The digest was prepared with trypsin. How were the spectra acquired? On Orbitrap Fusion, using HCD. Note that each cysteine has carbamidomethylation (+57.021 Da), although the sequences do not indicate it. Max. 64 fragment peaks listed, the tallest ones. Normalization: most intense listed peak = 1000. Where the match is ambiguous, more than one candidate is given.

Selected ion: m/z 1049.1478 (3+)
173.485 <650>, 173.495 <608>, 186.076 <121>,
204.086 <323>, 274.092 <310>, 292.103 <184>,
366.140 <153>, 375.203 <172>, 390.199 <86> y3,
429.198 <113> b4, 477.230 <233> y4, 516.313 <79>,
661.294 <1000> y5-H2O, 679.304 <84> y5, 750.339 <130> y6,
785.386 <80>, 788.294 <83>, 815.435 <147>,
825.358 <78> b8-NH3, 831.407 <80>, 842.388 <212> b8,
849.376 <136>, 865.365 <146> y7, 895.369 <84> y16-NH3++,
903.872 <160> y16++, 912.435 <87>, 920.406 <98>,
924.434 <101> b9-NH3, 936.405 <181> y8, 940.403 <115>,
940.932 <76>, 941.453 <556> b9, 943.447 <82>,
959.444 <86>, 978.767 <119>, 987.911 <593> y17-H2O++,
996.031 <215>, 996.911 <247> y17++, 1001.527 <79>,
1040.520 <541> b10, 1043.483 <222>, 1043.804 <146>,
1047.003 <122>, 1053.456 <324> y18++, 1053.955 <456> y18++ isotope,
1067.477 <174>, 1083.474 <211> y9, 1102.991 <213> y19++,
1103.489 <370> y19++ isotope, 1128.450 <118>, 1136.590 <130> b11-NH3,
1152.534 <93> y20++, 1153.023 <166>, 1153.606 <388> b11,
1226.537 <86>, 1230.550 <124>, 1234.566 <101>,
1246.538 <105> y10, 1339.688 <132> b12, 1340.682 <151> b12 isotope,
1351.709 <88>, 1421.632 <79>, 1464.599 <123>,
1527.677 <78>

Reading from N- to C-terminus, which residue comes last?
The residue is lysine (K).

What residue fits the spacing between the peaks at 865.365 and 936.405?
The spacing comes out at 71.040. That corresponds to alanine (A), residue mass 71.037.

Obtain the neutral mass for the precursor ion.
Applying (m/z − 1.00728) × 3 yields 3144.422 Da.

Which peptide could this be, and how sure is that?
GELENADLVVLWTDGDTAYFADAW(ox)SDQK, 0.90

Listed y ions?
y3, y4, y5, y6, y7, y8, y9, y10, y16, y17, y18, y19 and y20.

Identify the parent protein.
Dopamine beta-hydroxylase (DBH, P09172), residues 93 to 120.

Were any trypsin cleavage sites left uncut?
Missed cleavages: none.

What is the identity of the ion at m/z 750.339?
The peak at m/z 750.339 is assigned to y6, which represents the last 6 residues (AWSDQK), charge 1+.